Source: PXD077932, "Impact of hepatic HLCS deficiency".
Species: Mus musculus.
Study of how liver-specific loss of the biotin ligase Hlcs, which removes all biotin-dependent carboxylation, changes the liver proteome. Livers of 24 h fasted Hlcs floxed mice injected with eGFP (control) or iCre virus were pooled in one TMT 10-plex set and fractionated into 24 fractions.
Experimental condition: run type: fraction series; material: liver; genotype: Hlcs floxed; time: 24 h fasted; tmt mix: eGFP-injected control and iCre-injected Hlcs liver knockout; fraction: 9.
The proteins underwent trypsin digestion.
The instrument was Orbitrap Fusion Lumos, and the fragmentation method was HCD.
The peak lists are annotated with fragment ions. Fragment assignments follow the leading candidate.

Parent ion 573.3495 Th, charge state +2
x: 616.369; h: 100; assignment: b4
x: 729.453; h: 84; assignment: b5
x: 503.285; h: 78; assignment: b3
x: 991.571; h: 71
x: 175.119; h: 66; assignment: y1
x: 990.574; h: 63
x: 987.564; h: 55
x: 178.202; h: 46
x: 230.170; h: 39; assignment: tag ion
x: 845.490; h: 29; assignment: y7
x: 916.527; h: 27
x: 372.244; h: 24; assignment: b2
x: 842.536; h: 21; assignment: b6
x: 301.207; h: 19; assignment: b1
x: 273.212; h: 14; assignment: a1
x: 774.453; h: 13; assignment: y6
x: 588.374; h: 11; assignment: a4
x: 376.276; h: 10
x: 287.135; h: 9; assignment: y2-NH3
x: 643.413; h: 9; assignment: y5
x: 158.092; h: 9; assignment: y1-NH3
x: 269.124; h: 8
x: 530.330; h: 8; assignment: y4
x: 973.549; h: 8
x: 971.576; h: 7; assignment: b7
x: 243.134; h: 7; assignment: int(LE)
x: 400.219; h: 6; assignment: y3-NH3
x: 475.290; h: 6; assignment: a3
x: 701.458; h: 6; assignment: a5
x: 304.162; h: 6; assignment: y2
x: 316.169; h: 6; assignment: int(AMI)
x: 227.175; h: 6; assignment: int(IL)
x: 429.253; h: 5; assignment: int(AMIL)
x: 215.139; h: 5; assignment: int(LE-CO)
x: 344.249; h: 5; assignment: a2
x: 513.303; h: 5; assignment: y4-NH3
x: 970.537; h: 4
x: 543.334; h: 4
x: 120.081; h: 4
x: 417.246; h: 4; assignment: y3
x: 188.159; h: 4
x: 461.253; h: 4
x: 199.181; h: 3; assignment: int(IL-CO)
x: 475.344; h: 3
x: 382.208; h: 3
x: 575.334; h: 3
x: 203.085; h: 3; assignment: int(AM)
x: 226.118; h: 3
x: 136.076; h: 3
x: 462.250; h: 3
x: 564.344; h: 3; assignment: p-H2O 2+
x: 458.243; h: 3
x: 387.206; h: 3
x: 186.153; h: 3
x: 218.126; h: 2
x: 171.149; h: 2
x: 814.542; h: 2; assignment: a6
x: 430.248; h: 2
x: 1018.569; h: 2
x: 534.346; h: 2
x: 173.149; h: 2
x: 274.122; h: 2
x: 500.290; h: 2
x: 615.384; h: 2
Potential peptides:
1) (tmt)-AAMILLER (firm, 99%)
Modified residues: a TMT 6/10/11-plex tag on the N-terminus
Elemental formula: C48[13C]4H93N12[15N]O13S
Calculated monoisotopic mass: 1144.6841 Da
Mass error: +0.3 ppm
Backbone bonds with an ion: 7 of 7
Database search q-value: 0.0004
Protein match: Ribokinase (Rbks, Q8R1Q9)
Species: Mus musculus
Residues the ladder does not order: none